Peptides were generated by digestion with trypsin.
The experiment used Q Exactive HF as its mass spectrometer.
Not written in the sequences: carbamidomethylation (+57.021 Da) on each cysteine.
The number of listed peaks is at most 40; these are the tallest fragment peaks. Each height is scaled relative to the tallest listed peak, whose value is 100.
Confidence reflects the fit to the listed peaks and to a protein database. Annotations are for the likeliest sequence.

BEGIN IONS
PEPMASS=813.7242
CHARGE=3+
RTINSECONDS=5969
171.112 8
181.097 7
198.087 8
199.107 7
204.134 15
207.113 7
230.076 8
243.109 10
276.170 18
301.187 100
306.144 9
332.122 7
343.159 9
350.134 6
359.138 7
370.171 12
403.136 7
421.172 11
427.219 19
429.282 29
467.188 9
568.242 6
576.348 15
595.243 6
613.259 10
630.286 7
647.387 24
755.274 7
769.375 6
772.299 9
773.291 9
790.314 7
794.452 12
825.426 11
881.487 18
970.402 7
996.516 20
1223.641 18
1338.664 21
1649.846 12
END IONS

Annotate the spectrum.
- internal-GL, 171.112
- internal-PT-H2O, 181.097
- b3-H2O, 198.087
- internal-PT, 199.107
- y2, 204.134
- internal-DGG, 230.076
- internal-NQ, 243.109
- internal-FK, 276.170
- y3, 301.187
- internal-SFA, 306.144
- internal-DSF-H2O, 332.122
- internal-IDGG, 343.159
- internal-DSF, 350.134
- internal-CPT, 359.138
- b5-H2O, 370.171
- internal-NQC, 403.136
- internal-DSFA, 421.172
- internal-PTID, 427.219
- y4, 429.282
- y5, 576.348
- b7-NH3, 613.259
- b7, 630.286
- y6, 647.387
- b8-H2O, 772.299
- b8-NH3, 773.291
- b8, 790.314
- y7, 794.452
- y16²⁺, 825.426
- y8, 881.487
- b10-H2O, 970.402
- y9, 996.516
- y12, 1223.641
- y13, 1338.664
- y16, 1649.846

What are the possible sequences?
GTGTANQCPTIDGGLDSFAFKPGK
Assignment confidence: 98%
Lower-ranked matches: none

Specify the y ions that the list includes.
y2, y3, y4, y5, y6, y7, y8, y9, y12, y13 and y16.

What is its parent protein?
33 kDa subunit of oxygen evolving system of photosystem II (LOC100792252, I1MNK0), residues 105 to 128.